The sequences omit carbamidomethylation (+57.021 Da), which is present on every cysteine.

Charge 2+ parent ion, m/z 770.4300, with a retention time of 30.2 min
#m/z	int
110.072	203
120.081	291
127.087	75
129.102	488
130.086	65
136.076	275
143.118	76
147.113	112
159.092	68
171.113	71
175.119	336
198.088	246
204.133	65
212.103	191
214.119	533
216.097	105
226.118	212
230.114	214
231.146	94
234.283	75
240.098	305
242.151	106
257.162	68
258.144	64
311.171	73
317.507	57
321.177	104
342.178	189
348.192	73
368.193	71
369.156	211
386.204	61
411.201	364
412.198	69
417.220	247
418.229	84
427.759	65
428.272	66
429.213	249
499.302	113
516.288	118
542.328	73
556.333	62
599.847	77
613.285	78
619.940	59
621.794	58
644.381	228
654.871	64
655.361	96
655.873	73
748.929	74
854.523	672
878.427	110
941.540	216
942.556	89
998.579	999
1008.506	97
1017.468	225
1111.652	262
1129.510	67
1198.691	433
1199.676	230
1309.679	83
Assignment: (carb)-GIQSLGSPIKVNQR (fairly high, 90%)
Mods: carbamylation on the N-terminus; Monoisotopic mass: 1538.8529 Da; Precursor mass error: -4.8 ppm; From protein: Sciellin (SCEL, O95171); Species: Homo sapiens
Fragment matches:
| m/z | ion |
|---|---|
| 143.12 | int LG-CO |
| 171.11 | int LG |
| 175.12 | y1 |
| 198.09 | int QS-H2O |
| 214.12 | b2 |
| 216.10 | int QS |
| 242.15 | int IQ |
| 258.14 | int SLG |
| 342.18 | b3 |
| 386.20 | int QSLG |
| 411.20 | b4-H2O |
| 417.22 | y3 |
| 427.76 | y7++ |
| 429.21 | b4 |
| 516.29 | y4 |
| 556.33 | y10++ |
| 599.85 | y11++ |
| 644.38 | y5 |
| 654.87 | y12-H2O++ |
| 655.36 | y12-NH3++ |
| 854.52 | y7 |
| 941.54 | y8 |
| 998.58 | y9 |
| 1111.65 | y10 |
| 1198.69 | y11 |

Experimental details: The sample is from Homo sapiens. Sample conditions: material: lung tissue; clinical group: adjacent non-tumor lung; method: label-free LC-MS/MS, Q Exactive, basic reversed-phase fractionation; fraction: bRPLC fraction 01. Proteolysis was carried out with trypsin. Dissociation method: HCD.